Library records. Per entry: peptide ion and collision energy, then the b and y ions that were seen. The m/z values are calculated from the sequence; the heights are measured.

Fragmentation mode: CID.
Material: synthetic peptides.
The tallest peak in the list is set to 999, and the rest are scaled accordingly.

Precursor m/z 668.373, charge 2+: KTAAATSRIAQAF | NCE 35
230.1499|23 (b2)
237.1234|22 (y2)
301.1870|21 (b3)
316.1741|2 (b7^2+)
353.2057|6 (y6^2+)
365.1819|36 (y3)
372.2242|46 (b4)
394.2247|11 (b8^2+)
436.2191|36 (y4)
443.2613|77 (b5)
447.2456|6 (y8^2+)
450.7667|13 (b9^2+)
486.2853|68 (b10^2+)
518.2827|16 (y10^2+)
544.3090|31 (b6)
549.3031|29 (y5)
550.3146|493 (b11^2+)
585.8331|999 (b12^2+)
604.3251|35 (y12^2+)
631.3409|27 (b7)
705.4042|52 (y6)
787.4421|82 (b8)
792.4363|150 (y7)
893.4839|317 (y8)
900.5261|140 (b9)
964.5211|312 (y9)
971.5632|229 (b10)
1035.5582|153 (y10)
1099.6218|36 (b11)
1106.5953|297 (y11)
1170.6589|9 (b12)
1207.6429|389 (y12)

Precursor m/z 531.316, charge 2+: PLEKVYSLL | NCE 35
211.1441|134 (b2)
245.1860|92 (y2)
284.1787|2 (b5^2+)
332.2180|47 (y3)
340.1867|82 (b3)
361.7260|6 (y6^2+)
365.7103|11 (b6^2+)
409.2263|101 (b7^2+)
465.7684|999 (b8^2+)
468.2816|62 (b4)
482.7893|14 (y8^2+)
495.2813|61 (y4)
567.3501|93 (b5)
594.3497|19 (y5)
722.4447|87 (y6)
730.4134|222 (b6)
817.4454|188 (b7)
851.4873|486 (y7)
930.5295|297 (b8)
964.5714|83 (y8)

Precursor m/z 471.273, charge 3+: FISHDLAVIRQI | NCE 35
208.6344|1 (y3^2+)
243.1290|8 (b4^2+)
260.1605|14 (y2)
261.1598|49 (b2)
265.1765|166 (y4^2+)
300.6425|17 (b5^2+)
314.7107|390 (y5^2+)
348.1918|5 (b3)
350.2292|39 (y6^2+)
357.1845|59 (b6^2+)
392.7030|306 (b7^2+)
406.7713|18 (y7^2+)
416.2616|376 (y3)
442.2372|316 (b8^2+)
485.2507|26 (b4)
498.7793|113 (b9^2+)
529.3456|999 (y4)
532.8142|4 (y9^2+)
576.3302|403 (y10^2+)
576.8298|376 (b10^2+)
600.2776|40 (b5)
628.4141|393 (y5)
632.8723|46 (y11^2+)
640.8591|165 (b11^2+)
699.4512|85 (y6)
713.3617|70 (b6)
784.3988|467 (b7)
812.5353|12 (y7)
883.4672|177 (b8)
927.5622|5 (y8)
996.5513|1 (b9)

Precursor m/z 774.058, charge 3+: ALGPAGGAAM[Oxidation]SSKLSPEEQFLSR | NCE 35
242.1499|19 (b3)
262.1510|41 (y2)
339.2027|29 (b4)
375.2350|20 (y3)
390.2060|16 (y6^2+)
410.2398|92 (b5)
467.2613|100 (b6)
503.2536|397 (y8^2+)
522.3035|66 (y4)
524.2827|47 (b7)
558.2793|147 (b13^2+)
595.3198|85 (b8)
603.3117|56 (y10^2+)
614.8214|125 (b14^2+)
650.3621|182 (y5)
658.3373|357 (b15^2+)
666.3569|70 (b9)
667.3591|153 (y11^2+)
706.8638|289 (b16^2+)
754.3912|135 (y13^2+)
779.4046|35 (y6)
813.3923|26 (b10)
827.9089|88 (y14^2+)
835.9064|40 (b18^2+)
863.4274|203 (y15^2+)
898.9460|121 (y16^2+)
899.9356|108 (b19^2+)
908.4472|40 (y7)
927.4567|333 (y17^2+)
955.9675|533 (y18^2+)
973.4698|43 (b20^2+)
987.4564|64 (b12)
991.4860|191 (y19^2+)
1005.5000|619 (y8)
1030.0118|36 (b21^2+)
1040.0125|170 (y20^2+)
1068.5232|999 (y21^2+)
1073.5278|26 (b22^2+)
1092.5320|166 (y9)
1115.5514|6 (b13)
1125.0652|10 (y22^2+)
1205.6161|49 (y10)
1228.6354|17 (b14)
1315.6675|69 (b15)
1420.7430|2 (y12)